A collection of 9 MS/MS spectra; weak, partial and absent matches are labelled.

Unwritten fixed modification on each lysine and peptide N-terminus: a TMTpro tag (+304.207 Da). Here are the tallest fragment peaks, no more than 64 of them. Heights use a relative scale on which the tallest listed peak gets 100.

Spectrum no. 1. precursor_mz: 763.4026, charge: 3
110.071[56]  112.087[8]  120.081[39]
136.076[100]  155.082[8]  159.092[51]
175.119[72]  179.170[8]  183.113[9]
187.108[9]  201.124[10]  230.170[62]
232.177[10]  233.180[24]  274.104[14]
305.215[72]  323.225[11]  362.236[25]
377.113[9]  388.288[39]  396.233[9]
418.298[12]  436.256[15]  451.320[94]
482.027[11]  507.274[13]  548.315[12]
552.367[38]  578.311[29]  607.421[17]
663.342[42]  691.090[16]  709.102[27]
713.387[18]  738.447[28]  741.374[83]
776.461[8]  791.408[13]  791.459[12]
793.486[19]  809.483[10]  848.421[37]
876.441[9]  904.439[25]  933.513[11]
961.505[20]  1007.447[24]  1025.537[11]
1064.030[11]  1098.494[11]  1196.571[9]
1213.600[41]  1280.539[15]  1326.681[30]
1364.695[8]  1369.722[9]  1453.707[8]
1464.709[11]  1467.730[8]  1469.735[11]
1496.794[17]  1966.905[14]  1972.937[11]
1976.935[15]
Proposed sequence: GWDQGLLGMCEGEKR as its M+1 isotope - 0.99
Calculated monoisotopic mass: 2286.1746 Da
Residues the ladder does not order: G8-M9, C10-E11, G12-E13
Peak annotations: 112.087 -> imm(R-NH3) | 159.092 -> imm(W) | 175.119 -> y1+ | 305.215 -> whole tag | 362.236 -> b1+ | 548.315 -> b2+ | 607.421 -> y2+ | 663.342 -> b3+ | 776.461 -> y4-NH3+ | 791.408 -> b4+ | 793.486 -> y4+ | 848.421 -> b5+ | 933.513 -> a6+ | 961.505 -> b6+ | 1025.537 -> y6+ | 1196.571 -> y8-NH3+ | 1213.600 -> y8+ | 1326.681 -> y9+ | 1496.794 -> y11+

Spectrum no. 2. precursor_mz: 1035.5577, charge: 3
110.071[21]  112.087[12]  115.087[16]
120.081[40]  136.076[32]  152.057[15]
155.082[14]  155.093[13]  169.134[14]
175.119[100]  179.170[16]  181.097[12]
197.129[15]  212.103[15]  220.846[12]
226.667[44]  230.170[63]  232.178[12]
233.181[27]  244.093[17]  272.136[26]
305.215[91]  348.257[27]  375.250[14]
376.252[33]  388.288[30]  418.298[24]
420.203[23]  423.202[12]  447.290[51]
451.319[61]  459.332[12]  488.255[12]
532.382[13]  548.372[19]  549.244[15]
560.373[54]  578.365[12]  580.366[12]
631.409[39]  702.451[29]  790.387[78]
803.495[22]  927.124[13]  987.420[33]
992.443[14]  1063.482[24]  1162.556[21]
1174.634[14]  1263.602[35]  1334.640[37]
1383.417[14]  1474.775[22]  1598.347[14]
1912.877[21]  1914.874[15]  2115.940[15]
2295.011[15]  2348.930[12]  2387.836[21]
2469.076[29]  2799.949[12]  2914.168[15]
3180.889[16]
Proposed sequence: AALAATLEEYKATVASDQIEMNR as its M+1 isotope - 0.99
Calculated monoisotopic mass: 3102.6516 Da
Residues the ladder does not order: L7-K11, S16-D17, Q18-I19, M21-N22
Peak annotations: 112.087 -> imm(R-NH3) | 136.076 -> imm(Y) | 175.119 -> y1+ | 244.093 -> internal DQ | 272.136 -> y2-NH3+ | 305.215 -> whole tag | 348.257 -> a1+ | 376.252 -> b1+ | 420.203 -> y3+ | 447.290 -> b2+ | 532.382 -> a3+ | 549.244 -> y4+ | 560.373 -> b3+ | 631.409 -> b4+ | 702.451 -> b5+ | 790.387 -> y6+ | 803.495 -> b6+ | 992.443 -> y8+ | 1063.482 -> y9+ | 1162.556 -> y10+ | 1263.602 -> y11+ | 1334.640 -> y12+

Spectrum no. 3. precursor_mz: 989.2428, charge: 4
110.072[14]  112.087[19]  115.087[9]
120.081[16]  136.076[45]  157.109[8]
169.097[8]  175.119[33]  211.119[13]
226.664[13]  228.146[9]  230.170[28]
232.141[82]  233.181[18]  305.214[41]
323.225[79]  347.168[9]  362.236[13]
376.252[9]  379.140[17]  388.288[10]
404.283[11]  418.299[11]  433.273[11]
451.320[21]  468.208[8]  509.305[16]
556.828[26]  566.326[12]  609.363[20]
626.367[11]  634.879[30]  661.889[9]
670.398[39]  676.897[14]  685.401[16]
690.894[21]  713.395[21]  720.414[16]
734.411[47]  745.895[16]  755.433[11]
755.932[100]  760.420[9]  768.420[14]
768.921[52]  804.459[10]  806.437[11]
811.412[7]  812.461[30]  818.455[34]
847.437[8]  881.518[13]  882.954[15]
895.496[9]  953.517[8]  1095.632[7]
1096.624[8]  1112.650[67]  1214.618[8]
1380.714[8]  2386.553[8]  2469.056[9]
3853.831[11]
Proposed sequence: GFGFVTFENIDDAKDAM[Oxidation]MAMN[Deamidated]GKSVDGR as its M+1 isotope - 0.40 or GFGFVTFEN[Deamidated]IDDAKDAM[Oxidation]MAMNGKSVDGR as its M+1 isotope - 0.15 or GFGFVTFENIDDAKDAMMAM[Oxidation]NGKSVDGR as its M+2 isotope - 0.15 or GFGFVTFENIDDAKDAMM[Oxidation]AMNGKSVDGR as its M+2 isotope - 0.10 or other - 0.20
Peak annotations (top candidate): 112.087 -> imm(R-NH3) | 120.081 -> imm(F) | 157.109 -> y1-H2O+ | 175.119 -> y1+ | 232.141 -> y2+ | 305.214 -> whole tag | 347.168 -> y3+ | 362.236 -> b1+ | 509.305 -> b2+ | 566.326 -> b3+ | 685.401 -> a4+ | 713.395 -> b4+ | 812.461 -> b5+ | 895.496 -> b6-H2O+

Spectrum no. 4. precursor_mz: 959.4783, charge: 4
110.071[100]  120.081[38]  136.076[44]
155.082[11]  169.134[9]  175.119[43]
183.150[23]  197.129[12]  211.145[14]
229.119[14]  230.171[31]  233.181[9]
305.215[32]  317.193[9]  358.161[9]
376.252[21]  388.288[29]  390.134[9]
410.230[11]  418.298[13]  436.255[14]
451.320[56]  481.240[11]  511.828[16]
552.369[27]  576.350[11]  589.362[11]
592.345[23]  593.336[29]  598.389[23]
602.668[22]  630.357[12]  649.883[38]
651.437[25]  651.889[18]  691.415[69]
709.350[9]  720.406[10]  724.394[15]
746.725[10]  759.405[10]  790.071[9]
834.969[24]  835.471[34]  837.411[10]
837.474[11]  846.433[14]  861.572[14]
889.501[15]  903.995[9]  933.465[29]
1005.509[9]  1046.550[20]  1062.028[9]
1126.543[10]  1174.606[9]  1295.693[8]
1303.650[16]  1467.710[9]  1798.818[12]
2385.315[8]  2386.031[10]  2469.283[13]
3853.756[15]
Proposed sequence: AKVDEFPLCGHMVSDEYEQLSSEALEAAR as its M+2 isotope - 0.99
Calculated monoisotopic mass: 3831.8945 Da
Residues the ladder does not order: K2-D4, P7-G10, M12-D15, E16-Y17, A24-E26
Peak annotations: 110.071 -> imm(H) | 120.081 -> imm(F) | 136.076 -> imm(Y) | 175.119 -> y1+ | 305.215 -> whole tag | 317.193 -> y3+ | 376.252 -> b1+ | 511.828 -> b4++ | 576.350 -> b5++ | 602.668 -> b11+++ | 630.357 -> y6+ | 649.883 -> b6++ | 746.725 -> b15+++ | 759.405 -> y7+ | 834.969 -> b10++ | 835.471 -> b10++ M+1 | 846.433 -> y8+ | 933.465 -> y9+ | 1046.550 -> y10+ | 1174.606 -> y11+ | 1303.650 -> y12+

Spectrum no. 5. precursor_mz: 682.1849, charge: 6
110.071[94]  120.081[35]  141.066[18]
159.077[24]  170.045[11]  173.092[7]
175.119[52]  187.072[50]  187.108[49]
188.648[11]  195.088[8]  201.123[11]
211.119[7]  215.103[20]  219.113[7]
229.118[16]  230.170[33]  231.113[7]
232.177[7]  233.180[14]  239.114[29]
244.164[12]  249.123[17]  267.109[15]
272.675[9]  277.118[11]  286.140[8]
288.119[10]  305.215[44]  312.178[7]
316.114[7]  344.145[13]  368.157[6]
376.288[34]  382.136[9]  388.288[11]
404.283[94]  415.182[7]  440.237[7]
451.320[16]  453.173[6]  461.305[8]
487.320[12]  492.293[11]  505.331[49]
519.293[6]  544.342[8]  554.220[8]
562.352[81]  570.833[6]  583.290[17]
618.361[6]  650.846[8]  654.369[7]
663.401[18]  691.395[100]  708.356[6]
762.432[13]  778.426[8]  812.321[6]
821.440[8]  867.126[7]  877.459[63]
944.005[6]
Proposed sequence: VTGEADVEFATHEDAVAAM[Oxidation]SKDKANMQHR as its M+1 isotope - 0.45 or VTGEADVEFATHEDAVAAMSKDKANM[Oxidation]QHR as its M+1 isotope - 0.45 or other - 0.10
Too few site-determining ions to place the modification firmly.
Peak annotations (top candidate): 110.071 -> imm(H) | 120.081 -> imm(F) | 141.066 -> internal TG-H2O | 159.077 -> internal TG | 173.092 -> internal AT | 175.119 -> y1+ | 187.072 -> internal GE | 187.108 -> internal DV-CO | 201.123 -> internal VE-CO | 211.119 -> internal TH-CO | 215.103 -> internal DV | 219.113 -> internal FA | 229.118 -> internal VE | 239.114 -> internal TH | 249.123 -> internal EF-CO | 267.109 -> internal HE | 277.118 -> internal EF | 286.140 -> y4++ | 288.119 -> internal TGE | 305.215 -> whole tag | 312.178 -> y2+ | 316.114 -> internal EAD | 344.145 -> internal DVE | 368.157 -> internal THE | 376.288 -> a1+ | 382.136 -> internal HED | 404.283 -> b1+ | 415.182 -> internal EADV | 440.237 -> y3+ | 453.173 -> internal HEDA | 487.320 -> b2-H2O+ | 505.331 -> b2+ | 544.342 -> b3-H2O+ | 562.352 -> b3+ | 663.401 -> a4+ | 691.395 -> b4+ | 762.432 -> b5+ | 877.459 -> b6+

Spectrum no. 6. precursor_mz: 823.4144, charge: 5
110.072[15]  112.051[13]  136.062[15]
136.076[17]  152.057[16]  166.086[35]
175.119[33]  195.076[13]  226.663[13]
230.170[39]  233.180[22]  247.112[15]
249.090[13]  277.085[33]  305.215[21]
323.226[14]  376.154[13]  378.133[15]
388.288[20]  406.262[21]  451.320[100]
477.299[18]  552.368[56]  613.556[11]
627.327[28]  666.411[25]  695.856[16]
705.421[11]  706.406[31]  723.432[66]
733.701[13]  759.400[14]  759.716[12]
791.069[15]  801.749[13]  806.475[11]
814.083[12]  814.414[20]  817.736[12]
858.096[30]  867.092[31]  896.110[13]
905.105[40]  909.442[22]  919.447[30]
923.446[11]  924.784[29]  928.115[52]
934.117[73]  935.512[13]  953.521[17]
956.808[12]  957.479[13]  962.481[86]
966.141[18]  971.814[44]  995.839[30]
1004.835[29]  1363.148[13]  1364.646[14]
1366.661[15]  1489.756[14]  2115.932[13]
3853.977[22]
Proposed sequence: TAPSGSEYRHPGASDRPQPTAM[Oxidation]NSIVMETGNTK as its M+1 isotope - 0.45 or TAPSGSEYRHPGASDRPQPTAMNSIVM[Oxidation]ETGNTK as its M+1 isotope - 0.40
Too few site-determining ions to place the modification firmly.
Peak annotations (top candidate): 110.072 -> imm(H) | 136.076 -> imm(Y) | 305.215 -> whole tag | 406.262 -> b1+ | 451.320 -> y1+ | 477.299 -> b2+ | 552.368 -> y2+ | 627.327 -> b9++ | 666.411 -> y3+ | 695.856 -> b10++ | 705.421 -> y4-H2O+ | 706.406 -> y4-NH3+ | 723.432 -> y4+ | 733.701 -> b18+++ | 806.475 -> y5-H2O+ | 909.442 -> b15++ | 935.512 -> y6-H2O+ | 953.521 -> y6+ | 957.479 -> y15++

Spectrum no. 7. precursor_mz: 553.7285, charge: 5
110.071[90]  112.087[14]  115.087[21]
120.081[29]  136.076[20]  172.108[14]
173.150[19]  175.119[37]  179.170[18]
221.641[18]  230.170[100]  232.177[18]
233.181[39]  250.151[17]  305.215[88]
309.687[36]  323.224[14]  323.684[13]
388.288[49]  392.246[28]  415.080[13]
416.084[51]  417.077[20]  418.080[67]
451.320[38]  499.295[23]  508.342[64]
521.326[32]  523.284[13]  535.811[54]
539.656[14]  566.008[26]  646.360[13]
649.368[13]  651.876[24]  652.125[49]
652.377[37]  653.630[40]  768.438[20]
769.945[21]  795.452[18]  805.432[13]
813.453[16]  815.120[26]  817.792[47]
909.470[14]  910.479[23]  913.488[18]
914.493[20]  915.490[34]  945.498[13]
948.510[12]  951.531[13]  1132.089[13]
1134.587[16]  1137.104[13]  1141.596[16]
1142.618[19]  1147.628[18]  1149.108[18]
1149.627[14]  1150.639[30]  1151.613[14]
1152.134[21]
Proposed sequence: LFSIVRPRRLLYM[Oxidation]AIDGVAPR as its M+1 isotope - 0.20 or SFFWKTIPEEQVRGK - 0.05 or other - 0.75
The evidence is split between these peptides.
Peak annotations (top candidate): 112.087 -> imm(R-NH3) | 120.081 -> imm(F) | 136.076 -> imm(Y) | 172.108 -> y3++ | 175.119 -> y1+ | 221.641 -> y4++ | 250.151 -> y5++ | 305.215 -> whole tag | 499.295 -> y5+ | 945.498 -> y9+

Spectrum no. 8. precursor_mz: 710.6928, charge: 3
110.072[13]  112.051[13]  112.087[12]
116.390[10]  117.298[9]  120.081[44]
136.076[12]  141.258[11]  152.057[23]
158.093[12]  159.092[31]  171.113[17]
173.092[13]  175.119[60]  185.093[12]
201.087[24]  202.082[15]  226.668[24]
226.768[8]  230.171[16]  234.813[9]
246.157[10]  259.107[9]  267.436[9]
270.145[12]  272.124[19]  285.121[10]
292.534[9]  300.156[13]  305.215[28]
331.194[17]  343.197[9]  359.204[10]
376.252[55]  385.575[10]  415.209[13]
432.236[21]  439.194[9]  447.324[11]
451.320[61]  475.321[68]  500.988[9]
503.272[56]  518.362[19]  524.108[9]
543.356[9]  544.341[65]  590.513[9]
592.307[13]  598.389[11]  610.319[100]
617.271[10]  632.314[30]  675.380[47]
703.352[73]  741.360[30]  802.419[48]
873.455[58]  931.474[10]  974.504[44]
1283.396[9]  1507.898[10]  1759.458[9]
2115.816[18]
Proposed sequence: AVCM[Oxidation]LSN[Deamidated]TTAIAEAWAR as its M+1 isotope - 0.80 or AVCM[Oxidation]LSNTTAIAEAWAR as its M+2 isotope - 0.05
A deamidated peptide is hard to tell from a heavier isotope of the unmodified one.
Peak annotations (top candidate): 112.087 -> imm(R-NH3) | 158.093 -> y1-NH3+ | 159.092 -> imm(W) | 175.119 -> y1+ | 246.157 -> y2+ | 272.124 -> internal AEA | 305.215 -> whole tag | 376.252 -> b1+ | 415.209 -> y3-NH3+ | 432.236 -> y3+ | 447.324 -> a2+ | 475.321 -> b2+ | 503.272 -> y4+ | 632.314 -> y5+ | 703.352 -> y6+

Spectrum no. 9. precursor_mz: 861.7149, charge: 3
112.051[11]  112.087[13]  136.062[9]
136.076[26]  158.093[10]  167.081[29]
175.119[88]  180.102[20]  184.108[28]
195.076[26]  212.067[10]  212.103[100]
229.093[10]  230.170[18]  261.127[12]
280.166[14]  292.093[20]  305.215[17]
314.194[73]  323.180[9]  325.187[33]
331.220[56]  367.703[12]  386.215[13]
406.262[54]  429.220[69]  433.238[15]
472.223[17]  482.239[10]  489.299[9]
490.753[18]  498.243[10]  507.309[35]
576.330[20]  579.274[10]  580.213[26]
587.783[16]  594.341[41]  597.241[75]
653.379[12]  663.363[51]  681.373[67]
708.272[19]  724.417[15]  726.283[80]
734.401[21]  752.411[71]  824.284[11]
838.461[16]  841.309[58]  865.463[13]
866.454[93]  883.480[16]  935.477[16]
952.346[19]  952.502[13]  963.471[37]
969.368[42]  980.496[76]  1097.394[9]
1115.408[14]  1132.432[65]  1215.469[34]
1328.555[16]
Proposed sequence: TTSSANNPNLM[Oxidation]YQDEC[Trioxidation]DRR - 0.90
Calculated monoisotopic mass: 2582.1298 Da
Residues the ladder does not order: P8-M11, C16-D17
Peak annotations: 112.087 -> imm(R-NH3) | 136.076 -> imm(Y) | 158.093 -> y1-NH3+ | 175.119 -> y1+ | 184.108 -> internal NP-CO | 212.103 -> internal NP | 229.093 -> internal NN | 261.127 -> internal LM[Oxidation] | 305.215 -> whole tag | 314.194 -> y2-NH3+ | 325.187 -> internal PNL | 331.220 -> y2+ | 406.262 -> b1+ | 429.220 -> y3-NH3+ | 472.223 -> internal PNLM[Oxidation] | 489.299 -> b2-H2O+ | 507.309 -> b2+ | 576.330 -> b3-H2O+ | 580.213 -> y4-NH3+ | 594.341 -> b3+ | 597.241 -> y4+ | 653.379 -> a4+ | 663.363 -> b4-H2O+ | 681.373 -> b4+ | 708.272 -> y5-H2O+ | 724.417 -> a5+ | 726.283 -> y5+ | 734.401 -> b5-H2O+ | 752.411 -> b5+ | 824.284 -> y6-NH3+ | 838.461 -> a6+ | 841.309 -> y6+ | 866.454 -> b6+ | 952.346 -> y7-NH3+ | 952.502 -> a7+ | 963.471 -> b7-NH3+ | 969.368 -> y7+ | 980.496 -> b7+ | 1115.408 -> y8-NH3+ | 1132.432 -> y8+ | 1215.469 -> y9-CH4SO+ | 1328.555 -> y10-CH4SO+

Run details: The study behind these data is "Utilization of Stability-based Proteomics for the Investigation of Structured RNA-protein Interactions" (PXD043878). Organism(s): Homo sapiens. Sample conditions: strain: LNCaP; material: nuclear lysate. The peptides come from proteins digested with trypsin. Recorded with HCD fragmentation (instrument: Orbitrap Exploris 480).